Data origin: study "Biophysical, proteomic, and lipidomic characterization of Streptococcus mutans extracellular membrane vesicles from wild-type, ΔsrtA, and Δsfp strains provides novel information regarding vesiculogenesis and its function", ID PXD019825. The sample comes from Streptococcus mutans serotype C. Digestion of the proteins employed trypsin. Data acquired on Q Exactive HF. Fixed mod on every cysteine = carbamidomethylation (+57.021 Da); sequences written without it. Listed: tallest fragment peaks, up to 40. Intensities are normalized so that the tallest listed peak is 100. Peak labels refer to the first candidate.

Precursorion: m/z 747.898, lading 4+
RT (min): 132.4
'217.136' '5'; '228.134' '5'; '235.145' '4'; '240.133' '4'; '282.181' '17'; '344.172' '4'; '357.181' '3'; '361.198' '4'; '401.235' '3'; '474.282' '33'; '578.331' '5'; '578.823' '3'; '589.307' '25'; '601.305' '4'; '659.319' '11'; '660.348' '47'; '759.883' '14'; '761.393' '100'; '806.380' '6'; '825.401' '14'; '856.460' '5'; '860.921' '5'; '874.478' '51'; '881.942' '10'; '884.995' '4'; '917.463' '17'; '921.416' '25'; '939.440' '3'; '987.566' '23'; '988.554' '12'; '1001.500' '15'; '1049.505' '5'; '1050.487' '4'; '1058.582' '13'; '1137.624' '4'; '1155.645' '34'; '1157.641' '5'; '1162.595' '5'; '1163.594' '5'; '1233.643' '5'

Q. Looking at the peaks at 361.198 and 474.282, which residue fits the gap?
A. The residue mass of leucine or isoleucine (L/I) is 113.084, which matches the gap of 113.084.

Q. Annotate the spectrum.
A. y2 +WR = 361.198, y3 +L = 474.282, y4 +D = 589.307, y5 +A = 660.348, y6 +T = 761.393, y7 +L = 874.478, y8 +L = 987.566, y9 +A = 1058.582, y10 +P = 1155.645, y10++ = 578.331, b3 +IMR = 401.235, b5 +EE = 659.319, b6 +F = 806.380, b7 +D = 921.416, b8 +K = 1049.505, b9 +I = 1162.595, b13++ = 759.883, b14++ +M = 825.401, b15++ +L = 881.942, b16++ +A = 917.463, b18++ +PA = 1001.500, y2-NH3 = 344.172, y7-H2O = 856.460, y10-H2O = 1137.624, b10-H2O++ = 601.305, a2 = 217.136, internal-GAV = 228.134, internal-APA = 240.133, internal-LAP = 282.181, b9 M+1 = 1163.594

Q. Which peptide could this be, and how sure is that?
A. IMREEFDKIGAVEMLAPALLTADLWR [near certain, 99%]

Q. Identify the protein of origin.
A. Proline--tRNA ligase (proS, Q8DSJ9), residues 56 to 81.

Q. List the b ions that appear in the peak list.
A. b3, b5, b6, b7, b8, b9, b13, b14, b15, b16 and b18.